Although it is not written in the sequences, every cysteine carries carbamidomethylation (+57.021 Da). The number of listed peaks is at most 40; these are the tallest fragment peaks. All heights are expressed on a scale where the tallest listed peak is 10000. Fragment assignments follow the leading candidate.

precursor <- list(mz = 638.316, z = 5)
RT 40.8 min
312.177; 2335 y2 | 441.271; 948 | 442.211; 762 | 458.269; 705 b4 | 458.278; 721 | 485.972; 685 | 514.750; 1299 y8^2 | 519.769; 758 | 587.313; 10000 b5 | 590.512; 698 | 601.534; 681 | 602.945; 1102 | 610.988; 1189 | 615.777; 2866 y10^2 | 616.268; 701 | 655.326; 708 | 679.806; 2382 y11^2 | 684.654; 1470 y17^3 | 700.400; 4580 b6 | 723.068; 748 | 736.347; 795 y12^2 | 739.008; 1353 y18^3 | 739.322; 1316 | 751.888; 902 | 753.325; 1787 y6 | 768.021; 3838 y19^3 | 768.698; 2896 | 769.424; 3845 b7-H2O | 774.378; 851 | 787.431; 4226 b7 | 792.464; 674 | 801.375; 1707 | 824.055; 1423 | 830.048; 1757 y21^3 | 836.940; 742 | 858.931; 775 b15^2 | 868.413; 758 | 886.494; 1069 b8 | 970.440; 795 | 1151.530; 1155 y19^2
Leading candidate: RVTTELSVSYIDHNTLQSDFKNPDDHR, 99%
PTMs: none; Formula: C136H211N41O48; Calculated monoisotopic mass: 3186.5330 Da; Cleavages seen: 13 of 26; Protein's organism: Candidatus Lokiarchaeum; Precursor neutral mass: 3186.544 Da

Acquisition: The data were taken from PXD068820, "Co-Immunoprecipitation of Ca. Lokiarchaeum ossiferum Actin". Taxon: Candidatus Lokiarchaeum ossiferum. Sample conditions: material: formaldehyde-crosslinked cell lysate; treatment: anti-Lokiactin antibody pull-down; extract: immunoprecipitation, on-bead digest. Proteins were proteolysed with trypsin. Analysis was carried out on timsTOF HT.